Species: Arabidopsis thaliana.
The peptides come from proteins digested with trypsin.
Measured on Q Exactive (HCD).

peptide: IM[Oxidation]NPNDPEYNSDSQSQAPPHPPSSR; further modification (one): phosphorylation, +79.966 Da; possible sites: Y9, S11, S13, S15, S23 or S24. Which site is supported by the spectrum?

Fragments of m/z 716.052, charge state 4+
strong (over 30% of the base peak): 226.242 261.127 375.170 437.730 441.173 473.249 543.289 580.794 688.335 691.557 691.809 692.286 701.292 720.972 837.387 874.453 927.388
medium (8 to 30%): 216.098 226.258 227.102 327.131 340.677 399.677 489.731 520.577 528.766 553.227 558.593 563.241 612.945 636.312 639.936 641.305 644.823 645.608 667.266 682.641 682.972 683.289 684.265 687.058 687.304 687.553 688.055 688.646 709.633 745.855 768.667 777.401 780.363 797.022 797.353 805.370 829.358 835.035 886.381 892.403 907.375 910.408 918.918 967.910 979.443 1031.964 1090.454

site: S11 | peptide: IM[Oxidation]NPNDPEYNS[Phospho]DSQSQAPPHPPSSR. On the basis of y15^2+ at 829.358, y16^2+ at 886.381 and b9 at 1090.454, the site that fits is S11, not Y9. S11, not S13, is consistent with y13^2+ at 688.335 and y14^2+ at 745.855. With the modification on S11 there is a fit to y11^2+ at 580.794, y12^2+ at 644.823 and y13^2+ at 688.335; with it on S15 there is not.

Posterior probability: 95%
Peak assignments: 216.098 = internal-SQ | 227.102 = internal-PE | 261.127 = b2 | 327.131 = internal-PND | 340.677 = y6^2+ | 375.170 = b3 | 437.730 = y8^2+ | 441.173 = internal-NPND | 473.249 = y9^2+ | 528.766 = y10-NH3^2+ | 543.289 = y5 | 553.227 = internal-PNDPE | 580.794 = y11^2+ | 636.312 = y12-NH3^2+ | 644.823 = y12^2+ | 645.608 = y17^3+ | 684.265 = b6-NH3 | 688.335 = y13^2+ | 691.557 = prec-H3PO4^4+ | 691.809 = prec-H3PO4^4+ iso1 | 701.292 = b6 | 720.972 = y19^3+ | 745.855 = y14^2+ | 777.401 = y7 | 780.363 = y15-H3PO4^2+ | 829.358 = y15^2+ | 837.387 = y16-H3PO4^2+ | 874.453 = y8 | 886.381 = y16^2+ | 918.918 = y17-H3PO4^2+ | 927.388 = b8 | 967.910 = y17^2+ | 1031.964 = y19-H3PO4^2+ | 1090.454 = b9